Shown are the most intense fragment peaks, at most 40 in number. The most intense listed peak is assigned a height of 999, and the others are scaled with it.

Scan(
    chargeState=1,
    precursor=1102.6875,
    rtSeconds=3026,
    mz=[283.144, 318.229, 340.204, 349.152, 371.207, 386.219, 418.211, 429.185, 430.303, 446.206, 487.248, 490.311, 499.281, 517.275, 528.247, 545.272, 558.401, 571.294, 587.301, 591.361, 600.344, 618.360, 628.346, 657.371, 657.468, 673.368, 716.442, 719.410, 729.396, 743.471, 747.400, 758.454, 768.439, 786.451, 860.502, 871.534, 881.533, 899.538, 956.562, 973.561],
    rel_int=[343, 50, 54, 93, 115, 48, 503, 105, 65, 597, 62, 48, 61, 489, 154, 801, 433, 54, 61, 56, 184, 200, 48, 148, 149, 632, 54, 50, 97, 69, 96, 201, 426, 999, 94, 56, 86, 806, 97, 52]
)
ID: PANYVKILGK (90%)
Mods: none
Intensity explained: 79%
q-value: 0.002
Protein: Peroxisomal membrane protein PEX13 (PEX13, Q92968)
Taxon: Homo sapiens
Observed mass: 1101.680 Da
Labelled peaks: 786.45 b7, 899.54 b8, 545.27 b5, 673.37 b6, 446.21 b4, 418.21 a4, 517.28 a5, 558.40 y5, 768.44 b7-H2O, 283.14 b3, 758.45 a7, 528.25 b5-NH3, 657.47 y6, 956.56 b9, 349.15 internal ANY, 881.53 b8-H2O, 430.30 y4, 871.53 a8

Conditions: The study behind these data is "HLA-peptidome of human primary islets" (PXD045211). Organism: Homo sapiens. Islets lysed by bead beating in IGEPAL buffer; HLA-I complexes immunoprecipitated with W6/32 beads, peptides acid-eluted, 5 kDa filtered, C18 cleaned; nanoElute Aurora C18 60 min gradient on timsTOF SCP, DDA-PASEF. Recorded for this sample: material: pancreatic islets; clinical group: non-diabetic donor; treatment: none (untreated); extract: HLA class I-bound peptides (W6/32 immunoprecipitation). Peptides analyzed as is, no protease digest. Instrument used: timsTOF SCP.